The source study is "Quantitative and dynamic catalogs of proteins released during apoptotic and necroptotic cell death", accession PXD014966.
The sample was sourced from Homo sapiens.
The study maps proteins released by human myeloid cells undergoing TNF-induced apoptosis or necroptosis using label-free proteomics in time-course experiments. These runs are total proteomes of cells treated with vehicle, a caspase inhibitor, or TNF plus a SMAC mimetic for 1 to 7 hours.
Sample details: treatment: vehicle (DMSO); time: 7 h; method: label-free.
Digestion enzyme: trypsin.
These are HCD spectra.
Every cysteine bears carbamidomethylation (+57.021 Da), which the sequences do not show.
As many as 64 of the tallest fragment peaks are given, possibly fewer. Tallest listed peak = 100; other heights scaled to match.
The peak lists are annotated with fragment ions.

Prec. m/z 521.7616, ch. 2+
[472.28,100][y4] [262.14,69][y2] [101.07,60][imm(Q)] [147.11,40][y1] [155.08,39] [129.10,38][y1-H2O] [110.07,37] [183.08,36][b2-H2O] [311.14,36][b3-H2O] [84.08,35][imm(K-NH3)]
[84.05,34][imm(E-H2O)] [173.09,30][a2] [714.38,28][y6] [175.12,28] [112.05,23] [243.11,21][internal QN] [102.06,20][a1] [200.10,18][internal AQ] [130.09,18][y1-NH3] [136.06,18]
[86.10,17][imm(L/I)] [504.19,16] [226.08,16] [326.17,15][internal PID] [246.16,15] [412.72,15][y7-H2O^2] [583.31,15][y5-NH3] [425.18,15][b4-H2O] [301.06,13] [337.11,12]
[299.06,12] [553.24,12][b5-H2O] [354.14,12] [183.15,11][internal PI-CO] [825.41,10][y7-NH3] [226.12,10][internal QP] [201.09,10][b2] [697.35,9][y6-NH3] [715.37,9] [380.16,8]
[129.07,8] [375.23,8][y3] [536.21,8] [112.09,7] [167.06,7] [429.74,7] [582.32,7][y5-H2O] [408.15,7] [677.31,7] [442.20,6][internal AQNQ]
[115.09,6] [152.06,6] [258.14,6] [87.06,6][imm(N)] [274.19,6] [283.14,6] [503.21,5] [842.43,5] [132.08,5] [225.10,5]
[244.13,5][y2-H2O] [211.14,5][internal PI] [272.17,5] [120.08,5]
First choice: EAQNQPIDK
Reliability: secure, 99%
Alternatives: none in contention
PTMs: none
Monoisotopic mass: 1041.5091 Da
Precursor mass error: -0.4 ppm
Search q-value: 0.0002